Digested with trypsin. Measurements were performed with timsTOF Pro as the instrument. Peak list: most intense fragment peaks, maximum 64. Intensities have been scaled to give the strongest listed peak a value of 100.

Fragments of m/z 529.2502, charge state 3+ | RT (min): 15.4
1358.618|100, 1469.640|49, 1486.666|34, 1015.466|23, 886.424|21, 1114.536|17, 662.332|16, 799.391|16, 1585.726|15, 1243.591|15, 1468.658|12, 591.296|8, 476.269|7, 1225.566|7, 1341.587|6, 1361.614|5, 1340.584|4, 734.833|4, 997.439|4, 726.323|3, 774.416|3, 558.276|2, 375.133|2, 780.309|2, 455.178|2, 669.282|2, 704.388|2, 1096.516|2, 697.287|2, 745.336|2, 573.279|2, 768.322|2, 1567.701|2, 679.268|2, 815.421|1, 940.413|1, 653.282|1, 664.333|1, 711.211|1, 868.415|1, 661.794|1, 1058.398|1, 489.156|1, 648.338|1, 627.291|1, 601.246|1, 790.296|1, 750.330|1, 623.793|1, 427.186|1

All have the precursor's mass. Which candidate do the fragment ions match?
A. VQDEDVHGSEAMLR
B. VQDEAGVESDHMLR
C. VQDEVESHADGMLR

It's C: VQDEVESHADGMLR. Compare the matched b and y ions: 4 for A, 4 for B and 9 for C.

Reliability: 0.99
Labelled peaks: ADGM internal 375.133, b4-NH3 455.178, y4 476.269, y5-H2O 573.279, y5 591.296, y6 662.332, y13-H2O(2+) 734.833, y7 799.391, y8-H2O 868.415, y8 886.424, y9 1015.466, y10-H2O 1096.516, y10 1114.536, y11-H2O 1225.566, y12-H2O 1340.584, y12-NH3 1341.587, y12 1358.618, y13-H2O 1468.658, y13-NH3 1469.640, y13 1486.666, p 1585.726